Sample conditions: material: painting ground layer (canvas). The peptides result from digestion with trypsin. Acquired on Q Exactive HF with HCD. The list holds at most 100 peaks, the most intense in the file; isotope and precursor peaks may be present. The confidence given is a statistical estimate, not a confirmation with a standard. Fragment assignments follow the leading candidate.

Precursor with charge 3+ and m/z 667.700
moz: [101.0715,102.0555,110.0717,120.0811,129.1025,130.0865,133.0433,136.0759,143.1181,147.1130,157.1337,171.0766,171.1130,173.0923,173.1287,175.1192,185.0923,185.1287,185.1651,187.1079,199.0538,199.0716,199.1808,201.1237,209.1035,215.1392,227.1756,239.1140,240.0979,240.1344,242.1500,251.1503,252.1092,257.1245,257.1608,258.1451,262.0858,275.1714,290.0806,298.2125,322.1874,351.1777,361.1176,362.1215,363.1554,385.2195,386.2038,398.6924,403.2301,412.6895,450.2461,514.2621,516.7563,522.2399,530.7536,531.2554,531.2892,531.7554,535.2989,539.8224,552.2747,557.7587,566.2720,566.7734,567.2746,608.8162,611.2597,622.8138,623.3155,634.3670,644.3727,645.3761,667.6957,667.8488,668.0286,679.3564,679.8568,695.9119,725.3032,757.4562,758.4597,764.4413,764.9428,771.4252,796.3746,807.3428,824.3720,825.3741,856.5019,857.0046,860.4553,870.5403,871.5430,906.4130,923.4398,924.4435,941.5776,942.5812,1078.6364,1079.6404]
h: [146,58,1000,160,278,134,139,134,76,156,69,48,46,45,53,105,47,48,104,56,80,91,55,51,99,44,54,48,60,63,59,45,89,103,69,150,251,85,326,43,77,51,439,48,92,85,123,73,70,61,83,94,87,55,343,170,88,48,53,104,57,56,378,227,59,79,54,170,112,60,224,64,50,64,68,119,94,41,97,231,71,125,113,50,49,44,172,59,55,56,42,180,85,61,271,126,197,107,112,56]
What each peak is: 147.1130 = y1+ +K | 275.1714 = y2+ +Q | 403.2301 = y3+ +Q | 531.2892 = y4+ +Q | 644.3727 = y5+ +L | 757.4562 = y6+ +I | 870.5403 = y7+ +I | 941.5776 = y8+ +A | 1078.6364 = y9+ +H | 539.8224 = y9++ | 695.9119 = y12++ +NVV | 764.4413 = y13++ +H | 856.5019 = y15++ +AI | 290.0806 = b2+ +C(cam)E | 361.1176 = b3+ +A | 611.2597 = b5+ +IH | 725.3032 = b6+ +N | 363.1554 = b6++ | 824.3720 = b7+ +V | 412.6895 = b7++ | 923.4398 = b8+ +V | 530.7536 = b9++ +H | 566.2720 = b10++ +A | 622.8138 = b11++ +I | 679.3564 = b12++ +I | 129.1025 = y1-H2O+ | 130.0865 = y1-NH3+ | 257.1608 = y2-H2O+ | 258.1451 = y2-NH3+ | 385.2195 = y3-H2O+ | 386.2038 = y3-NH3+ | 514.2621 = y4-NH3+ | 807.3428 = b7-NH3+ | 906.4130 = b8-NH3+ | 522.2399 = b9-NH3++ | 557.7587 = b10-NH3++ | 133.0433 = a1+ | 262.0858 = a2+ | 796.3746 = a7+ | 667.6957 = parent+++ | 157.1337 = internal-AI-CO | 185.1287 = internal-AI | 199.1808 = internal-II-CO | 209.1035 = internal-HA | 227.1756 = internal-II | 242.1500 = internal-LQ | 251.1503 = internal-IH | 252.1092 = internal-HN | 257.1245 = internal-QQ | 298.2125 = internal-AII | 322.1874 = internal-AIH | 351.1777 = internal-HNV | 450.2461 = internal-HNVV | 101.0715 = imm Q | 102.0555 = imm E | 110.0717 = imm H | 362.1215 = b3+ M+1 | 531.2554 = b9++ M+1 | 531.7554 = b9++ M+2 | 566.7734 = b10++ M+1 | 567.2746 = b10++ M+2 | 623.3155 = b11++ M+1 | 645.3761 = y5+ M+1 | 668.0286 = parent+++ M+1 | 679.8568 = b12++ M+1 | 758.4597 = y6+ M+1 | 764.9428 = y13++ M+1 | 825.3741 = b7+ M+1 | 857.0046 = y15++ M+1 | 871.5430 = y7+ M+1 | 924.4435 = b8+ M+1 | 942.5812 = y8+ M+1 | 1079.6404 = y9+ M+1
Ranking:
  C(cam)EAIHNVVHAIILQQQK, very high, 99%
Mods: carbamidomethylation on C1 | Molecular formula: C87H145N27O25S | Share of listed intensity explained: 83% | Protein match: Prolamin (CFC21_004713, A0A9R1D854) | Protein positions: 105-121 | Measured neutral mass: 2000.078 Da